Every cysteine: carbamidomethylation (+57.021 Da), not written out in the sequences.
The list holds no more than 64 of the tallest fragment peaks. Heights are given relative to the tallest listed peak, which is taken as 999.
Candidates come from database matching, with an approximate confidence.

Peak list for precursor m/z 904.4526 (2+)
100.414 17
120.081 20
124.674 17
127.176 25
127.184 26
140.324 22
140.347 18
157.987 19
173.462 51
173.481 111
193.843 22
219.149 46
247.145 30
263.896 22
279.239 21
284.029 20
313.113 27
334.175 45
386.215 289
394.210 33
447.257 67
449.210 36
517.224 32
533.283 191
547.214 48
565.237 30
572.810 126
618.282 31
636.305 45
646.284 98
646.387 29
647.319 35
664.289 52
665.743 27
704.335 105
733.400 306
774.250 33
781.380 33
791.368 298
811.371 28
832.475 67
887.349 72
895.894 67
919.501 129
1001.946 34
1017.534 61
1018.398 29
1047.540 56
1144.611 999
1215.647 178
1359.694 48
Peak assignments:
  386.215 y3 +PNR
  533.283 y4 +F
  733.400 y6 +SL
  832.475 y7 +V
  919.501 y8 +S
  1144.611 y10 +PQ
  572.810 y10++
  1215.647 y11 +A
  1359.694 y13 +GS
  781.380 y15++ +SD
  247.145 b2 +VF
  334.175 b3 +S
  664.289 b7
  646.284 b7-H2O
  219.149 a2
  447.257 int(VSLF)
  120.081 F immonium
Match: VFSDGSAPQSVSLFPNR
How sure: 0.99
Molecular formula: C80H122N22O26
Monoisotopic mass: 1806.8901 Da
Precursor error: +0.3 ppm
Matched intensity: 64%
Bond coverage: 10 of 16
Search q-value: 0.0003
Protein: Proteasome interacting protein (txc1, B6K5L4)
Location: 87-103
Neutral mass: 1806.891 Da

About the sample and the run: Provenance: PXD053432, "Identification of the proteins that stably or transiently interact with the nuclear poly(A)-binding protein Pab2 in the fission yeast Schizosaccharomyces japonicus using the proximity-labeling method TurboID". Sample: Schizosaccharomyces japonicus. Enzymatic digestion was performed using trypsin. Run on Orbitrap Fusion, fragmented with HCD.